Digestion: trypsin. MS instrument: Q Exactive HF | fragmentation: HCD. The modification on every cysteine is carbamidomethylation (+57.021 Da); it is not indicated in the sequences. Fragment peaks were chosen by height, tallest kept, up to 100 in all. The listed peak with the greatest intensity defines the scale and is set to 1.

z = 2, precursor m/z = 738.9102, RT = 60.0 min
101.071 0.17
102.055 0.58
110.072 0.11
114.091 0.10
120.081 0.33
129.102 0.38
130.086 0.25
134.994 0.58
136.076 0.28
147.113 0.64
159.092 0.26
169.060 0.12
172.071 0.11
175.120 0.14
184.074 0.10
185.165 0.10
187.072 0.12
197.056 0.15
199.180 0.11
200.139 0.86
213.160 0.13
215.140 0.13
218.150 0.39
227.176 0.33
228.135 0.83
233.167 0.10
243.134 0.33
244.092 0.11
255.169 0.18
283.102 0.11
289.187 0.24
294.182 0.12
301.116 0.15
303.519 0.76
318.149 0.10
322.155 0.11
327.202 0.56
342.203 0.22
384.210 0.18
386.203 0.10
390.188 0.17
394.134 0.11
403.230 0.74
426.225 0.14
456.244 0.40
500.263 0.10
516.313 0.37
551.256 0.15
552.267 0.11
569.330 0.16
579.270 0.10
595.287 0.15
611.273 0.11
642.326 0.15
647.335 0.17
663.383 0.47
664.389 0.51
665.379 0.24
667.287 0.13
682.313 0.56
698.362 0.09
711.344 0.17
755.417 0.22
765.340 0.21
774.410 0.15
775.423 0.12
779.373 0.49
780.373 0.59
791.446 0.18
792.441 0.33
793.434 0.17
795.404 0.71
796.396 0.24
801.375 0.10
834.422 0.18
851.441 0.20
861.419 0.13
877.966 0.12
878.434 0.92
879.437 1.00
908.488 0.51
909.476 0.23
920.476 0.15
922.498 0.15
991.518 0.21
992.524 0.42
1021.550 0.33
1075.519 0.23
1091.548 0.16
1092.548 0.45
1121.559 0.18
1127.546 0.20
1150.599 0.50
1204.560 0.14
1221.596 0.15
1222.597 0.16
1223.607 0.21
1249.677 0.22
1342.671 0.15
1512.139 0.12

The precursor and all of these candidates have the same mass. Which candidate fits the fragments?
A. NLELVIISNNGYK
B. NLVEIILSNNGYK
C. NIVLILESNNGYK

B = NLVEIILSNNGYK. Series b and y, matched ions: 8 for A, 12 for B and 7 for C.

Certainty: near certain
Labelled peaks:
102.06 immonium E
129.10 y1-H2O
130.09 y1-NH3
136.08 immonium Y
147.11 y1
200.14 a2
228.14 b2
327.20 b3
342.20 int(LVE)
456.24 b4
569.33 b5
595.29 y5
665.38 b6-NH3
682.31 y6
795.40 y7
908.49 y8
1021.55 y9
1150.60 y10
1249.68 y11
Looks chimeric with: LGEHNIDVLEGNEQFINAAK (3+), giving y2 218.15, y3 289.19, y4 403.23, y5 516.31, b5 551.26, y6 663.38, b7 779.37, y7 791.45, b8 878.43, b9 991.52, y10 1091.55